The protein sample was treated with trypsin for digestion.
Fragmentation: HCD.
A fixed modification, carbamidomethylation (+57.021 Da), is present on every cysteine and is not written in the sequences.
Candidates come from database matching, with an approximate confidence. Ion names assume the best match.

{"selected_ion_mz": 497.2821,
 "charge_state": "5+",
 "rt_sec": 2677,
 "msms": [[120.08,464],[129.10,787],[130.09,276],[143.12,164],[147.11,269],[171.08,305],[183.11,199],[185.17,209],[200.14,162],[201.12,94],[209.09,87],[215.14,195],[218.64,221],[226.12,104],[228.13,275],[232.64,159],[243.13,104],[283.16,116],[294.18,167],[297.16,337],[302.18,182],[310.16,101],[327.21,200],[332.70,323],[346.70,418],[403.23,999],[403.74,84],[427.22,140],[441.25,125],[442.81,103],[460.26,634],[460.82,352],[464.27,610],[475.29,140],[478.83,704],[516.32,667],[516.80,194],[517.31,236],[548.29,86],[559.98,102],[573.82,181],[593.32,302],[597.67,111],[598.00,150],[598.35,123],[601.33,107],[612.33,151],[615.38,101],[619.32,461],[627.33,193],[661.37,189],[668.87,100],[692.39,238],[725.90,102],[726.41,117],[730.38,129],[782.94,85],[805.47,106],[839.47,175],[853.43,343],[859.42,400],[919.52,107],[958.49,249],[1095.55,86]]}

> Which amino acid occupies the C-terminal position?
K, that is, lysine.

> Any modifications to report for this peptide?
Modifications to report: none.

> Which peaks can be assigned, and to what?
120.08 = imm(F), 129.10 = y1-H2O, 130.09 = y1-NH3, 143.12 = a2, 147.11 = y1, 200.14 = internal IN-CO, 228.13 = internal IN, 232.64 = b4++, 294.18 = y2, 297.16 = b5++, 327.21 = b3, 346.70 = b6++, 427.22 = y6++, 441.25 = y3, 460.26 = b8++, 464.27 = b4, 516.80 = b9++, 548.29 = y8++, 559.98 = y13+++, 573.82 = b10++, 593.32 = b5, 597.67 = y14+++, 598.00 = y14+++ isotope, 612.33 = y9++, 627.33 = y4, 668.87 = y10++, 692.39 = b6, 725.90 = y11++, 805.47 = b7, 839.47 = y13++, 853.43 = y6, 919.52 = b8

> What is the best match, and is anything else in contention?
1. GIRHEVININLKNKPEWFFK, 99%

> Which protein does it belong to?
Glutathione S-transferase omega-1 (GSTO1, P78417), residues 46 to 65.